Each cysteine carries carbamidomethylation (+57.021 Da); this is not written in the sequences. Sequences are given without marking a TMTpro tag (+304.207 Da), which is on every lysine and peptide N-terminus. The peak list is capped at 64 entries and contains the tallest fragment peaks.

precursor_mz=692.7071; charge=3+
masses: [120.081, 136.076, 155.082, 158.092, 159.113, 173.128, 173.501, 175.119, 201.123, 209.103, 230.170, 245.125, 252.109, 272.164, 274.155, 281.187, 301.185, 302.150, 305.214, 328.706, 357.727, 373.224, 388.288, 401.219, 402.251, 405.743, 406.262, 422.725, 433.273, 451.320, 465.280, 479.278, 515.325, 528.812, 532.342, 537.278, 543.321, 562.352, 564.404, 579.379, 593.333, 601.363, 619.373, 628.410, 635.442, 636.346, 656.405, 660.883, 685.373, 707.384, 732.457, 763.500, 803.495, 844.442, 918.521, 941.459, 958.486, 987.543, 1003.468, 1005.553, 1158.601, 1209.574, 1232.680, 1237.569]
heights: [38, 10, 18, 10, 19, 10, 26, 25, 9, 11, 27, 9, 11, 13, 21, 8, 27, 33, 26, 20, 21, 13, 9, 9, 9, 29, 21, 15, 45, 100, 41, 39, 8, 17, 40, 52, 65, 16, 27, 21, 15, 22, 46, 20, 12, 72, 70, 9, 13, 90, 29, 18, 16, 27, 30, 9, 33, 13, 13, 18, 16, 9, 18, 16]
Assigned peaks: 175.119 -> y1, 537.278 -> y5, 636.346 -> y6, 707.384 -> y7, 844.442 -> y8, 422.725 -> y8^2, 958.486 -> y9, 1158.601 -> y11, 433.273 -> b1, 532.342 -> b2, 619.373 -> b3, 732.457 -> b4, 803.495 -> b5, 918.521 -> b6, 1005.553 -> b7, 1232.680 -> b9, 685.373 -> b10^2, 158.092 -> y1-NH3, 245.125 -> y2-NH3, 941.459 -> y9-NH3, 601.363 -> b3-H2O, 987.543 -> b7-H2O, 173.128 -> internal SL-CO, 201.123 -> internal SL, 209.103 -> internal HA, 252.109 -> internal NH, 120.081 -> immonium F, 305.214 -> intact tag
First choice: QVSLADSLNHAVGFASR
Certainty: 0.99
Also possible: -
PTMs: only the fixed ones
Molecular formula: C84[13C]7H147N25[15N]2O28
Calculated mass: 2075.1084 Da
Mass error: -4.3 ppm
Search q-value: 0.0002
Measured neutral mass: 2075.099 Da

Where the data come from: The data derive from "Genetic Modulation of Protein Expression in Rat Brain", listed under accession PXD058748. Taxon: Rattus norvegicus. Experimental condition: material: whole brain. The enzyme used for digestion was trypsin. Which instrument and fragmentation? Orbitrap Fusion and HCD.